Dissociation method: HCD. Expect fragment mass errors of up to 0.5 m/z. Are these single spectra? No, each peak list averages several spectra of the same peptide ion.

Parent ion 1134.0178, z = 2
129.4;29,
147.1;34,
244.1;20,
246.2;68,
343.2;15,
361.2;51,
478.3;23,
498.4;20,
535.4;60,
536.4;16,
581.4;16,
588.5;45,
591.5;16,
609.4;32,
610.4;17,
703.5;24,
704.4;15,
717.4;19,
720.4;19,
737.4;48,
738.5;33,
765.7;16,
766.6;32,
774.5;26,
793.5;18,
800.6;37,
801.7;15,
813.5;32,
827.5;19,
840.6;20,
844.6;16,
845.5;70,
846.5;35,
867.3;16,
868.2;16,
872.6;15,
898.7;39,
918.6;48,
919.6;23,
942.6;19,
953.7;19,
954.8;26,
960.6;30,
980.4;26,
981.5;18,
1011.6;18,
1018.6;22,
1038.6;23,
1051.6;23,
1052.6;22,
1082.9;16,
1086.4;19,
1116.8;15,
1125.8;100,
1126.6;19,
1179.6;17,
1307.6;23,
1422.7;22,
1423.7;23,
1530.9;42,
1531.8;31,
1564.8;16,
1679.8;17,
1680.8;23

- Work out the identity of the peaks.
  {"y1": 147.1, "y2": 246.2, "y3": 361.2, "y5": 588.5, "y6": 703.5, "y7": 774.5, "y8": 845.5, "y9": 960.6, "y15": 1530.9, "y17^2": 898.7, "b5": 609.4, "b6": 737.4, "b9": 980.4, "b10": 1051.6, "b11": 1179.6, "b12": 1307.6, "b13": 1422.7, "b15": 1564.8, "b16": 1679.8, "b16^2": 840.6, "b19^2": 1011.6, "y3-H2O": 343.2, "y8-H2O": 827.5, "y9-H2O": 942.6, "b5-H2O": 591.5, "b6-NH3": 720.4, "a5": 581.4, "b5 iso1": 610.4, "y8 iso1": 846.5, "b9 iso1": 981.5, "b13 iso1": 1423.7, "y15 iso1": 1531.8}

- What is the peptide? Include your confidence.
  NTQQHQGGEAQQDAADQVDVK, 0.99

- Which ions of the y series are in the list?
  y1, y2, y3, y5, y6, y7, y8, y9, y15 and y17.

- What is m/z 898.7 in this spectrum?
  At m/z 898.7 the ion is y17^2, which denotes the last 17 residues (HQGGEAQQDAADQVDVK), charge 2+.

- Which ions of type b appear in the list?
  b5, b6, b9, b10, b11, b12, b13, b15, b16 and b19.